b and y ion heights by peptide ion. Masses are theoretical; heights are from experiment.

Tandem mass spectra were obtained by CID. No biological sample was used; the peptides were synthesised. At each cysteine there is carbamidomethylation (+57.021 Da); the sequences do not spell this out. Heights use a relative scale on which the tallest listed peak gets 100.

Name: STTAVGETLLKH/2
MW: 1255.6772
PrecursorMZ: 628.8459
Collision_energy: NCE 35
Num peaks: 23
284.172 10 y(2)
290.135 2 b(3)
361.172 11 b(4)
397.256 11 y(3)
399.229 2 y(7)^2
448.764 9 y(8)^2
460.240 7 b(5)
484.282 13 y(9)^2
510.340 6 y(4)
517.262 4 b(6)
534.806 50 y(10)^2
551.311 4 b(11)^2
585.330 9 y(11)^2
611.388 51 y(5)
740.430 10 y(6)
747.352 4 b(8)
797.452 100 y(7)
860.436 7 b(9)
896.520 40 y(8)
967.557 15 y(9)
973.520 10 b(10)
1068.605 7 y(10)
1101.615 12 b(11)

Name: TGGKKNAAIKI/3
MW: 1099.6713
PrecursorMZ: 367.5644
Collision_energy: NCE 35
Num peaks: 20
130.602 3 y(2)^2
132.102 18 y(1)
159.076 10 b(2)
236.648 2 b(5)^2
258.181 3 y(5)^2
260.197 7 y(2)
293.669 18 b(6)^2
315.203 11 y(6)^2
329.188 10 b(7)^2
344.193 8 b(4)
373.281 3 y(3)
421.248 13 b(9)^2
443.298 7 y(8)^2
444.318 15 y(4)
472.288 57 b(5)
485.296 100 b(10)^2
500.319 54 y(10)^2
515.355 11 y(5)
629.398 2 y(6)
841.489 8 b(9)

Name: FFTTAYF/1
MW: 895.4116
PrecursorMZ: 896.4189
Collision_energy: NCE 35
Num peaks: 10
295.144 2 b(2)
329.150 2 y(2)
396.192 4 b(3)
400.187 1 y(3)
497.239 3 b(4)
501.234 5 y(4)
568.277 51 b(5)
602.282 10 y(5)
731.340 100 b(6)
749.350 3 y(6)

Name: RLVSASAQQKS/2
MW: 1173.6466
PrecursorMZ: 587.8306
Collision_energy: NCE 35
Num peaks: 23
234.145 7 y(2)
270.192 2 b(2)
343.203 3 b(7)^2
362.203 3 y(3)
369.261 13 b(3)
407.233 4 b(8)^2
453.238 1 y(9)^2
456.293 6 b(4)
471.262 7 b(9)^2
490.262 2 y(4)
509.780 2 y(10)^2
527.330 26 b(5)
535.309 8 b(10)^2
561.299 7 y(5)
614.362 18 b(6)
648.331 3 y(6)
685.399 36 b(7)
719.368 2 y(7)
806.400 5 y(8)
813.458 78 b(8)
905.469 2 y(9)
941.516 100 b(9)
1018.553 2 y(10)

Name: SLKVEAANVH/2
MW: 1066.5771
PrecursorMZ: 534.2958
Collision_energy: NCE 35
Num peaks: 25
156.077 16 y(1)
201.123 5 b(2)
255.145 5 y(2)
256.135 2 y(5)^2
314.687 1 b(6)^2
320.656 1 y(6)^2
329.218 9 b(3)
350.205 3 b(7)^2
369.188 7 y(3)
370.190 2 y(7)^2
407.227 4 b(8)^2
428.287 44 b(4)
434.238 100 y(8)^2
440.225 15 y(4)
456.761 4 b(9)^2
490.780 11 y(9)^2
511.262 35 y(5)
557.329 8 b(5)
628.366 9 b(6)
640.305 48 y(6)
699.404 9 b(7)
739.373 60 y(7)
813.446 6 b(8)
867.468 13 y(8)
912.515 26 b(9)

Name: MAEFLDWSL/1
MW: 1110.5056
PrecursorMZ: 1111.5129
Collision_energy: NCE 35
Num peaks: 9
332.127 1 b(3)
479.196 3 b(4)
592.280 9 b(5)
633.324 7 y(5)
707.307 22 b(6)
780.393 18 y(6)
893.386 100 b(7)
909.435 6 y(7)
980.472 70 y(8)

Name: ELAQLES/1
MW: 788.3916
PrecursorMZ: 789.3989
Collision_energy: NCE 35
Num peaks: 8
243.134 2 b(2)
314.171 2 b(3)
348.177 1 y(3)
442.230 19 b(4)
476.235 8 y(4)
547.272 9 y(5)
555.314 53 b(5)
684.356 100 b(6)

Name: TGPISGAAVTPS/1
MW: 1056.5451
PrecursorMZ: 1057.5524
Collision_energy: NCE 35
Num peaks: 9
456.245 1 b(5)
584.304 5 b(7)
602.314 2 y(7)
655.341 8 b(8)
689.346 2 y(8)
754.409 61 b(9)
855.457 100 b(10)
899.483 9 y(10)
952.510 9 b(11)

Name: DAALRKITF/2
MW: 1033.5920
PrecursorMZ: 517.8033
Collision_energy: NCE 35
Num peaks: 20
166.086 6 y(1)
187.071 14 b(2)
258.108 12 b(3)
267.134 29 y(2)
328.198 4 b(6)^2
371.193 10 b(4)
380.218 2 y(3)
384.740 16 b(7)^2
389.253 6 y(6)^2
424.771 30 y(7)^2
435.264 21 b(8)^2
460.290 100 y(8)^2
508.313 20 y(4)
527.294 5 b(5)
655.389 21 b(6)
664.414 12 y(5)
768.473 45 b(7)
777.498 11 y(6)
848.535 8 y(7)
869.520 3 b(8)

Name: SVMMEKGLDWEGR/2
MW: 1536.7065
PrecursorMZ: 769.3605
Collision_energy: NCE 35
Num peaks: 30
232.140 9 y(2)
318.148 11 b(3)
361.183 4 y(3)
382.177 1 b(7)^2
449.189 5 b(4)
480.749 7 y(8)^2
496.233 1 b(9)^2
545.270 5 y(9)^2
547.262 82 y(4)
578.231 9 b(5)
589.273 2 b(10)^2
610.790 18 y(10)^2
653.794 2 b(11)^2
662.289 21 y(5)
676.310 52 y(11)^2
682.305 4 b(12)^2
706.326 6 b(6)
725.844 21 y(12)^2
763.348 4 b(7)
775.373 4 y(6)
832.395 100 y(7)
876.432 7 b(8)
960.490 62 y(8)
991.459 54 b(9)
1089.532 33 y(9)
1177.538 3 b(10)
1220.573 15 y(10)
1306.581 7 b(11)
1351.613 6 y(11)
1363.602 2 b(12)

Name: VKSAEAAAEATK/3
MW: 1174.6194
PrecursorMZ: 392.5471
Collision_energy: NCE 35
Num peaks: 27
147.113 4 y(1)
224.624 2 y(4)^2
228.171 3 b(2)
248.160 6 y(2)
258.145 12 b(5)^2
260.142 29 y(5)^2
293.663 28 b(6)^2
295.661 42 y(6)^2
315.203 24 b(3)
319.198 21 y(3)
329.182 56 b(7)^2
331.179 28 y(7)^2
364.701 29 b(8)^2
386.240 20 b(4)
429.222 13 b(9)^2
431.219 7 y(9)^2
448.240 57 y(4)
464.740 11 b(10)^2
474.735 12 y(10)^2
515.282 29 b(5)
519.277 100 y(5)
538.783 14 y(11)^2
586.320 36 b(6)
590.314 32 y(6)
657.357 19 b(7)
661.352 11 y(7)
728.394 2 b(8)

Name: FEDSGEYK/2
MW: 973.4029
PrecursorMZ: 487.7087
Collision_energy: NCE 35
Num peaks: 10
277.118 29 b(2)
310.176 10 y(2)
392.145 6 b(3)
479.177 12 b(4)
496.240 3 y(4)
583.272 12 y(5)
665.241 5 b(6)
698.299 100 y(6)
827.342 11 y(7)
828.305 4 b(7)